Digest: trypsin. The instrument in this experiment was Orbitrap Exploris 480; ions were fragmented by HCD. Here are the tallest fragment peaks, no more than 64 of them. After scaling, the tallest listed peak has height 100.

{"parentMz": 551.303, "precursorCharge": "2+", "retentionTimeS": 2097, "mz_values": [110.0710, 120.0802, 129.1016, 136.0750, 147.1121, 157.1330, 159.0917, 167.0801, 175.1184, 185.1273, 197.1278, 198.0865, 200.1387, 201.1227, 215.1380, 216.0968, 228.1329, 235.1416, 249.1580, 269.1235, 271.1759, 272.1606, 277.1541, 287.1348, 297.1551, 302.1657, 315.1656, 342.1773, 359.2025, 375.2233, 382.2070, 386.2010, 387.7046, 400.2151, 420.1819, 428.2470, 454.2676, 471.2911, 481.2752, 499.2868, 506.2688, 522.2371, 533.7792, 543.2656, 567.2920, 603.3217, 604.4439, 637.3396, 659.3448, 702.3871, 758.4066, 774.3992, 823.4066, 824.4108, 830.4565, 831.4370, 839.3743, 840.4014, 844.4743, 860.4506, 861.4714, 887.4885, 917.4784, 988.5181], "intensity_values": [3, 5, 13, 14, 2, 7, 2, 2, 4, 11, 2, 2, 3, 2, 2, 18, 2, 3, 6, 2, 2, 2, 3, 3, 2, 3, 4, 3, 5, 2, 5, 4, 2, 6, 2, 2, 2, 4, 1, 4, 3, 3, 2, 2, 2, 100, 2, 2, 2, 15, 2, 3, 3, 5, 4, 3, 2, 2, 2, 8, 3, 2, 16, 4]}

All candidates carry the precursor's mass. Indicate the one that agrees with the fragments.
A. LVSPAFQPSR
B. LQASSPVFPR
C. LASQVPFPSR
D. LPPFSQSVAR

Candidate C, LASQVPFPSR. b and y ions matched in the spectrum: 3 for A, 6 for B, 13 for C and 2 for D.

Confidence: very high
Peak assignments: 175.12 (y1); 359.20 (y3); 506.27 (y4); 603.32 (y5); 302.17 (y5++); 702.39 (y6); 830.46 (y7); 917.48 (y8); 988.52 (y9); 185.13 (b2); 272.16 (b3); 400.22 (b4); 499.29 (b5); 342.18 (y3-NH3); 382.21 (b4-H2O); 481.28 (b5-H2O); 157.13 (a2); 471.29 (a5); 197.13 (internal-VP); 198.09 (internal-SQ-H2O); 200.14 (internal-QV-CO); 216.10 (internal-SQ); 228.13 (internal-QV); 269.12 (internal-ASQ-H2O); 287.13 (internal-ASQ); 297.16 (internal-SQV-H2O); 315.17 (internal-SQV); 386.20 (internal-ASQV); 120.08 (imm F)